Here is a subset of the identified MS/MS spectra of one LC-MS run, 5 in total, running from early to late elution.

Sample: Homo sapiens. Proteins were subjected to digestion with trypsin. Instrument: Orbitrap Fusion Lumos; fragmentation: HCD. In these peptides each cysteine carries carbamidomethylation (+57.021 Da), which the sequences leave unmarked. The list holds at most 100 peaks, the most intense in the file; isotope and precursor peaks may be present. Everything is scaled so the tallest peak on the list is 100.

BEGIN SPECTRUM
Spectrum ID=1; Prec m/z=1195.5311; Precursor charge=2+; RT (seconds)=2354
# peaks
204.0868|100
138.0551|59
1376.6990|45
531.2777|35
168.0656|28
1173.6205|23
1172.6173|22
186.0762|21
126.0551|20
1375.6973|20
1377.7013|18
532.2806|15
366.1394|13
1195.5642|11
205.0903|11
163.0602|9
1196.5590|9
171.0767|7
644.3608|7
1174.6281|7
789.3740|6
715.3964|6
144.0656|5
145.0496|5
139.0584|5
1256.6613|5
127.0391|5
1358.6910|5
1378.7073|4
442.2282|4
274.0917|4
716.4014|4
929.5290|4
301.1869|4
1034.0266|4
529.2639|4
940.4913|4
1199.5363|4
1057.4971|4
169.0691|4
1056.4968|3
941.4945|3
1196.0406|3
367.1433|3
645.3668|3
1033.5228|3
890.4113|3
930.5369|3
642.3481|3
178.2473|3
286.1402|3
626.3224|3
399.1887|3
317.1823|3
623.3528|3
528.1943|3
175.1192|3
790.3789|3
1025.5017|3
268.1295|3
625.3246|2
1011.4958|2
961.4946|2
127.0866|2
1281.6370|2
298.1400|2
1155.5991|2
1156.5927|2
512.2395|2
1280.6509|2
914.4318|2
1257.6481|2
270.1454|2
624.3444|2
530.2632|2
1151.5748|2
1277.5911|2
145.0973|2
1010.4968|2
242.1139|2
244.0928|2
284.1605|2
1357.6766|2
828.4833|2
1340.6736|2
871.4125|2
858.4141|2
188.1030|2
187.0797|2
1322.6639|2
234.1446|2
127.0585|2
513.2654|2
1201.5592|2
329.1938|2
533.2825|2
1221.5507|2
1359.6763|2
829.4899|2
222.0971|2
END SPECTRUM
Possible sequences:
1. N(HexNAc2Hex5)ETLALPAESK at M+1 (90%)
Backbone bonds with an ion: 6 of 10; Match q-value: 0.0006; Protein: Target of Nesh-SH3 (ABI3BP, Q7Z7G0); Measured neutral mass: 2389.048 Da (M+1 peak)
Marked peaks:
oxonium HexNAc fragment	138.0551
oxonium HexNAc fragment isotope	139.0584
oxonium HexNAc fragment	144.0656
oxonium HexNAc-2H2O	168.0656
oxonium HexNAc-2H2O isotope	169.0691
oxonium HexNAc-H2O	186.0762
oxonium HexNAc-H2O isotope	187.0797
oxonium HexNAc	204.0868
oxonium HexNAc isotope	205.0903
y2	234.1446
b2	244.0928
internal PAE	298.1400
oxonium HexHexNAc	366.1394
oxonium HexHexNAc isotope	367.1433
b5-NH3	512.2395
y5-H2O	513.2654
oxonium Hex2HexNAc	528.1943
b5	529.2639
b5 isotope	530.2632
y5	531.2777
y5 isotope	532.2806
y5 2nd isotope	533.2825
b6-NH3	625.3246
b6-NH3 isotope	626.3224
b6	642.3481
y6	644.3608
y6 isotope	645.3668
y7	715.3964
y7 isotope	716.4014
y8	828.4833
y8 isotope	829.4899
y9	929.5290
y9 isotope	930.5369
Y0	1172.6173
Y0 isotope	1173.6205
Y0 2nd isotope	1174.6281
Y1	1375.6973
Y1 isotope	1376.6990
Y1 2nd isotope	1377.7013
Y1 3rd isotope	1378.7073

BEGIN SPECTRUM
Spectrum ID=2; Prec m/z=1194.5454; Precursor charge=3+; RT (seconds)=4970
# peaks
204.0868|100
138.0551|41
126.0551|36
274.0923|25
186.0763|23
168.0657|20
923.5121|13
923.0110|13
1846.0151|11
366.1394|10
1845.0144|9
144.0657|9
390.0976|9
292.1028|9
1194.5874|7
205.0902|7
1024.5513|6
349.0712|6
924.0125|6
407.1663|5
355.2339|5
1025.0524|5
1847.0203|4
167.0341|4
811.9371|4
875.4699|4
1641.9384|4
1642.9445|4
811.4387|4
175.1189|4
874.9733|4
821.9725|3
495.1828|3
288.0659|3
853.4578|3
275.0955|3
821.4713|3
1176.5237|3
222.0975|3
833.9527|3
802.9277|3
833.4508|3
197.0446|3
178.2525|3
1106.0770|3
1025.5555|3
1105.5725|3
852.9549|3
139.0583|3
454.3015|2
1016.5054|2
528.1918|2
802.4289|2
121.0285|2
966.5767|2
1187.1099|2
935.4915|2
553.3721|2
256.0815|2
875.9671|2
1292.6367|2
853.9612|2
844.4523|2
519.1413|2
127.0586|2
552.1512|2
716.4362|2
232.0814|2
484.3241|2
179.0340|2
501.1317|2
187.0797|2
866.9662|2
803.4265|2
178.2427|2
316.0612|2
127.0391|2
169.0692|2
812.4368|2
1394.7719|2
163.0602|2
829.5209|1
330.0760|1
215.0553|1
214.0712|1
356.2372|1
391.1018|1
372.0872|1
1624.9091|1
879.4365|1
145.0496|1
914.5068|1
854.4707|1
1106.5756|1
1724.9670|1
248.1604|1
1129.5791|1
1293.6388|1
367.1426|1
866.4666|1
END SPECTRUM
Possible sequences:
1. LLQVVYLHSNNITK plus an N-glycan near 1939 Da; its composition is open, taking the precursor as the M+1 isotope peak (90%)
Measured neutral mass: 3580.614 Da
Marked peaks:
oxonium HexNAc fragment	138.0551
oxonium HexNAc fragment isotope	139.0583
oxonium HexNAc fragment	144.0657
oxonium HexNAc-2H2O	168.0657
oxonium HexNAc-2H2O isotope	169.0692
oxonium HexNAc-H2O	186.0763
oxonium HexNAc-H2O isotope	187.0797
oxonium HexNAc	204.0868
oxonium HexNAc isotope	205.0902
y2	248.1604
oxonium NeuAc-H2O	274.0923
oxonium NeuAc-H2O isotope	275.0955
oxonium NeuAc	292.1028
b3	355.2339
b3 isotope	356.2372
oxonium HexHexNAc	366.1394
oxonium HexHexNAc isotope	367.1426
b4	454.3015
oxonium Hex2HexNAc	528.1918
b5	553.3721
b6	716.4362
Y0 2+	821.4713
Y0 2+ isotope	821.9725
b7	829.5209
Y1 2+	923.0110
Y1 2+ isotope	923.5121
Y1 2+ 2nd isotope	924.0125
b8	966.5767
Y2 2+	1024.5513
Y2 2+ isotope	1025.0524
Y2 2+ 2nd isotope	1025.5555
Y3 2+	1105.5725
Y3 2+ isotope	1106.0770
Y3 2+ 2nd isotope	1106.5756
b12	1394.7719
Y0	1641.9384
Y0 isotope	1642.9445
Y1	1845.0144
Y1 isotope	1846.0151
Y1 2nd isotope	1847.0203

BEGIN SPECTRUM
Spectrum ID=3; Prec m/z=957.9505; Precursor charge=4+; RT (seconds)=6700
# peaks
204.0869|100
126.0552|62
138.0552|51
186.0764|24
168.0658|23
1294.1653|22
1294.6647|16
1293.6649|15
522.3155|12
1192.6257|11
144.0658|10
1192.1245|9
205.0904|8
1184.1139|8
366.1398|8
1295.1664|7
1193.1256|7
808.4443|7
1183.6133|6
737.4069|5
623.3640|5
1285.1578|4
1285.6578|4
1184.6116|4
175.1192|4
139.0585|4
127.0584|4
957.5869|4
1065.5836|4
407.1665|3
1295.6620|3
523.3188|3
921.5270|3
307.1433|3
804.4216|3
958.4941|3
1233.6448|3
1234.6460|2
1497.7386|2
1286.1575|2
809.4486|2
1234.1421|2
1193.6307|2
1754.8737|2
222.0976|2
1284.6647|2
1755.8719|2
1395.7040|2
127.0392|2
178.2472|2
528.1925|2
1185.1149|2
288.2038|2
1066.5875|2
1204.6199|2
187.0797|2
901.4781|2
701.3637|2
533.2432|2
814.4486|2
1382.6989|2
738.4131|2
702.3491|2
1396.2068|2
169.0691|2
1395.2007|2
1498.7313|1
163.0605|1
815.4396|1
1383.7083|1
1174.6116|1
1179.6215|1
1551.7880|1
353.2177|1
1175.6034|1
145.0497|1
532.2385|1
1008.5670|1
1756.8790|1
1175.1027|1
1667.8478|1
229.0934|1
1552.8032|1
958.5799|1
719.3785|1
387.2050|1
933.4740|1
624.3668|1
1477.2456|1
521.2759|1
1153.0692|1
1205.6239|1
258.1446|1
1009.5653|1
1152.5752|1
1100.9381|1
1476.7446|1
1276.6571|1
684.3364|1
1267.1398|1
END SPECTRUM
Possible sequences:
1. LGLSFNSISAVDNGSLANTPHLR, glycosylated (about 1445 Da of glycan, composition uncertain), taking the precursor as the M+1 isotope peak (90%)
Measured neutral mass: 3827.773 Da
Marked peaks:
oxonium HexNAc fragment	138.0552
oxonium HexNAc fragment isotope	139.0585
oxonium HexNAc fragment	144.0658
oxonium HexNAc-2H2O	168.0658
oxonium HexNAc-2H2O isotope	169.0691
y1	175.1192
oxonium HexNAc-H2O	186.0764
oxonium HexNAc-H2O isotope	187.0797
oxonium HexNAc	204.0869
oxonium HexNAc isotope	205.0904
internal GLS	258.1446
y2	288.2038
b4-H2O	353.2177
oxonium HexHexNAc	366.1398
y4	522.3155
y4 isotope	523.3188
oxonium Hex2HexNAc	528.1925
y5	623.3640
y5 isotope	624.3668
b7-H2O	701.3637
b7-NH3	702.3491
b7	719.3785
y6	737.4069
y6 isotope	738.4131
y7	808.4443
y7 isotope	809.4486
b8-H2O	814.4486
b9-H2O	901.4781
y8	921.5270
y18 2+	933.4740
y9	1008.5670
y9 isotope	1009.5653
y10	1065.5836
y10 isotope	1066.5875
y11	1179.6215
Y0 2+	1192.1245
Y0 2+ isotope	1192.6257
Y0 2+ 2nd isotope	1193.1256
Y0 2+ 3rd isotope	1193.6307
b12	1204.6199
b12 isotope	1205.6239
Y1 2+	1293.6649
Y1 2+ isotope	1294.1653
Y1 2+ 2nd isotope	1294.6647
Y1 2+ 3rd isotope	1295.1664
Y2 2+	1395.2007
Y2 2+ isotope	1395.7040
Y2 2+ 2nd isotope	1396.2068
y15	1551.7880
y15 isotope	1552.8032

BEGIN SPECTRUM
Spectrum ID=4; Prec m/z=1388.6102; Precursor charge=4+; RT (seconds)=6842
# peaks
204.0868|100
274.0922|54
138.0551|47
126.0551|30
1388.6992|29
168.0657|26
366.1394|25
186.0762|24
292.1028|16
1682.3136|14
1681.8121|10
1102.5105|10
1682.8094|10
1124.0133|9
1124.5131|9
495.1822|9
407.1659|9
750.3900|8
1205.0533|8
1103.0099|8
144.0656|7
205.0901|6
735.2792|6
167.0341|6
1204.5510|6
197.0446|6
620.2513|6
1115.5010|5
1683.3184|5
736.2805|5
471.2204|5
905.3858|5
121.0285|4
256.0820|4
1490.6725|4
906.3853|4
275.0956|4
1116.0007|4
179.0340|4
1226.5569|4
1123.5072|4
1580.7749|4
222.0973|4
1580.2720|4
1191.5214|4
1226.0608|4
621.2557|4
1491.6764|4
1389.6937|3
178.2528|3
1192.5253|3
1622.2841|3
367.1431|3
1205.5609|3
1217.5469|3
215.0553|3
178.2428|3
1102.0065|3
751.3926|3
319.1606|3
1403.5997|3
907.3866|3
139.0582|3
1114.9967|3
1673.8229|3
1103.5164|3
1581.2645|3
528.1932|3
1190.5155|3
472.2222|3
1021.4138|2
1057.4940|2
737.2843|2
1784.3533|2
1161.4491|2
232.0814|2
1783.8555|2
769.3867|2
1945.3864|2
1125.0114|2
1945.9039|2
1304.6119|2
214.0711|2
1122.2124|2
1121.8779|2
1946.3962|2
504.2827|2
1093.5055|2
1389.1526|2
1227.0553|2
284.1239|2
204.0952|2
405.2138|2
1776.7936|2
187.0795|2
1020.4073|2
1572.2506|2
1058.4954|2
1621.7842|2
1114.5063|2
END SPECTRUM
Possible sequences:
1. YIQVVYLHNNN(HexNAc5Hex4Fuc1NeuAc2)ISVVGSSDFCPPGHNTK (90%)
Backbone bonds with an ion: 5 of 27; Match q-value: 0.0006; Protein: Decorin (DCN, P07585); Measured neutral mass: 5550.412 Da
Marked peaks:
oxonium HexNAc fragment	138.0551
oxonium HexNAc fragment isotope	139.0582
oxonium HexNAc fragment	144.0656
oxonium HexNAc-2H2O	168.0657
oxonium HexNAc-H2O	186.0762
oxonium HexNAc-H2O isotope	187.0795
oxonium HexNAc	204.0868
oxonium HexNAc isotope	205.0901
oxonium NeuAc-H2O	274.0922
oxonium NeuAc-H2O isotope	275.0956
oxonium NeuAc	292.1028
oxonium HexHexNAc	366.1394
oxonium HexHexNAc isotope	367.1431
b3	405.2138
b4	504.2827
oxonium Hex2HexNAc	528.1932
y7	750.3900
y7 isotope	751.3926
y9	1057.4940
y9 isotope	1058.4954
y13	1403.5997
Y0 2+	1580.2720
Y0 2+ isotope	1580.7749
Y0 2+ 2nd isotope	1581.2645
Y1 2+	1681.8121
Y1 2+ isotope	1682.3136
Y1 2+ 2nd isotope	1682.8094
Y1 2+ 3rd isotope	1683.3184

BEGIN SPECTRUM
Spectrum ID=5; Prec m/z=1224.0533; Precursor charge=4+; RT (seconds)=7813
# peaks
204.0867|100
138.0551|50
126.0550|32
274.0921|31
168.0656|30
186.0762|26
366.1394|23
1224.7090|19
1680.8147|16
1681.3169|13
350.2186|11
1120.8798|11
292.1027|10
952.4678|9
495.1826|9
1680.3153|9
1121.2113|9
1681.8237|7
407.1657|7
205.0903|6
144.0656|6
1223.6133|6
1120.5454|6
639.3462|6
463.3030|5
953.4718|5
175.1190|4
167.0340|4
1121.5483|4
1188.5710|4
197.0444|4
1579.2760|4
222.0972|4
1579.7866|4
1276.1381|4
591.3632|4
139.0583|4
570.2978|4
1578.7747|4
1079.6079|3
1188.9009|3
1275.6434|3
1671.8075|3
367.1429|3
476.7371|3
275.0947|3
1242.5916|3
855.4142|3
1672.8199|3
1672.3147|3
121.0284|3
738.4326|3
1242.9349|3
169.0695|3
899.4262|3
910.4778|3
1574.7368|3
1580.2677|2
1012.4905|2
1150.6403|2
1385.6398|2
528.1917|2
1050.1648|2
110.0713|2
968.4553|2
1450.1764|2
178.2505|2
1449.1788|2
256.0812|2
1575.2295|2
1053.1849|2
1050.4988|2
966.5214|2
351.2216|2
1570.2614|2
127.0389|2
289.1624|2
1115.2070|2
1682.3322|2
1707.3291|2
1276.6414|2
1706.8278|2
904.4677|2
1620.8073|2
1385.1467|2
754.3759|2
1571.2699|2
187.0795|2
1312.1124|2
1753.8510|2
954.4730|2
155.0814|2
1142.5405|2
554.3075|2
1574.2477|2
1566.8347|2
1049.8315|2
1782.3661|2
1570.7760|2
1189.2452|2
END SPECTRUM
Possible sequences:
1. VIHLQFNNIASITDDTFCKAN(HexNAc4Hex3Fuc1NeuAc1)DTSYIR at M+1 (90%)
Backbone bonds with an ion: 11 of 26; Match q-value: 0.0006; Protein: Mimecan (OGN, P20774); Measured neutral mass: 4892.184 Da (M+1 peak)
Marked peaks:
immonium H	110.0713
oxonium HexNAc fragment	138.0551
oxonium HexNAc fragment isotope	139.0583
oxonium HexNAc fragment	144.0656
oxonium HexNAc-2H2O	168.0656
oxonium HexNAc-2H2O isotope	169.0695
y1	175.1190
oxonium HexNAc-H2O	186.0762
oxonium HexNAc-H2O isotope	187.0795
oxonium HexNAc	204.0867
oxonium HexNAc isotope	205.0903
oxonium NeuAc-H2O	274.0921
oxonium NeuAc-H2O isotope	275.0947
oxonium NeuAc	292.1027
b3	350.2186
b3 isotope	351.2216
oxonium HexHexNAc	366.1394
oxonium HexHexNAc isotope	367.1429
b4	463.3030
oxonium Hex2HexNAc	528.1917
b5	591.3632
y5	639.3462
b6	738.4326
y6	754.3759
b8	966.5214
b9	1079.6079
Y1 3+	1120.5454
Y1 3+ isotope	1120.8798
Y1 3+ 2nd isotope	1121.2113
Y1 3+ 3rd isotope	1121.5483
b10	1150.6403
b14	1566.8347
Y0 2+	1578.7747
Y0 2+ isotope	1579.2760
Y0 2+ 2nd isotope	1579.7866
Y1 2+	1680.3153
Y1 2+ isotope	1680.8147
Y1 2+ 2nd isotope	1681.3169
Y1 2+ 3rd isotope	1681.8237